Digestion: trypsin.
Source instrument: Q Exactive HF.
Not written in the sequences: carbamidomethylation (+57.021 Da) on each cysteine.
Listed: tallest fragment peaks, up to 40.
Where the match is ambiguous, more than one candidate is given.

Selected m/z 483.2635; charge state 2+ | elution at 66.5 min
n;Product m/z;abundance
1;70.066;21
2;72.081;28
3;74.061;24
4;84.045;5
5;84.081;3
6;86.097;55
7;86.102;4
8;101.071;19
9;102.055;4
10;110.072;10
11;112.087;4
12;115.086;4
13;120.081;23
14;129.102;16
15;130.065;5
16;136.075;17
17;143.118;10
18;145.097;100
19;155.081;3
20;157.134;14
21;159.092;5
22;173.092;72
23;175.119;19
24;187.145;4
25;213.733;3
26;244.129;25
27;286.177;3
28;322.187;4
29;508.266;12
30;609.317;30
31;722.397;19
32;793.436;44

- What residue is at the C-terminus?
  Arginine, i.e. R.

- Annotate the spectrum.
  175.119 y1 +R, 322.187 y2 +F, 508.266 y3 +W, 609.317 y4 +T, 722.397 y5 +L, 793.436 y6 +A, 173.092 b2 +TA, 244.129 b3 +A, 155.081 b2-H2O, 74.061 a1, 145.097 a2, 286.177 int(ALT), 86.097 L/I immonium, 112.087 R-NH3 immonium, 120.081 F immonium, 159.092 W immonium

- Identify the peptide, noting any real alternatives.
  TAALTWFR - 99%

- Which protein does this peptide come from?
  anthranilate synthase (phzE1, A0A4Y4B3Y4, Microbacterium maritypicum), residues 153 to 160; it is shared, with other genes numbering 3.

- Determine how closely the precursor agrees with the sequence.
  Computed m/z 483.2638, giving -0.6 ppm error.

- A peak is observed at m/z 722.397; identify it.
  Identity of m/z 722.397: y5 - the last 5 residues (LTWFR), charge 1+.

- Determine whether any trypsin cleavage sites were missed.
  There are none.